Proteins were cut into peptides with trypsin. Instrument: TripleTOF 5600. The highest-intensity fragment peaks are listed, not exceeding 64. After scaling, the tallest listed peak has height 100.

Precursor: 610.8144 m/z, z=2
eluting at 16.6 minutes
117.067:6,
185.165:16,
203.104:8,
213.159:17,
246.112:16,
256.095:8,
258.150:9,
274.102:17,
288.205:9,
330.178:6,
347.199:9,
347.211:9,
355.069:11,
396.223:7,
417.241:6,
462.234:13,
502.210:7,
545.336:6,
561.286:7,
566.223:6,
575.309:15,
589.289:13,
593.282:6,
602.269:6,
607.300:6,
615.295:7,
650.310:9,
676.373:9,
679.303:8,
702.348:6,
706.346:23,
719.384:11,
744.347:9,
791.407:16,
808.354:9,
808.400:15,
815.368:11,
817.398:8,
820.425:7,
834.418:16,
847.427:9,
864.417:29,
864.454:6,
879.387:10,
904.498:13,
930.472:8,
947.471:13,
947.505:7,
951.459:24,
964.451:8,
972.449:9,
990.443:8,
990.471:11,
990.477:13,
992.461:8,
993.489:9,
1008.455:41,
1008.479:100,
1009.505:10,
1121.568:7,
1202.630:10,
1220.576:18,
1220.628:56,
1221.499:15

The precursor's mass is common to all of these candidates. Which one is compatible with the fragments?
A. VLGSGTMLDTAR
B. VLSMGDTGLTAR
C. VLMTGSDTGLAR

Choose A, VLGSGTMLDTAR. Totals of matched b and y ions: 10 for A, 5 for B and 4 for C.

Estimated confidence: 99%
Peak assignments: y3 (347.199) | y4 (462.234) | y5 (575.309) | y6 (706.346) | y8 (864.417) | y9 (951.459) | y10 (1008.479) | y11 (1121.568) | y11^2+ (561.286) | b2 (213.159) | y3-17 (330.178) | y10-18 (990.471) | b5-18 (396.223) | a2 (185.165) | parent (1220.628)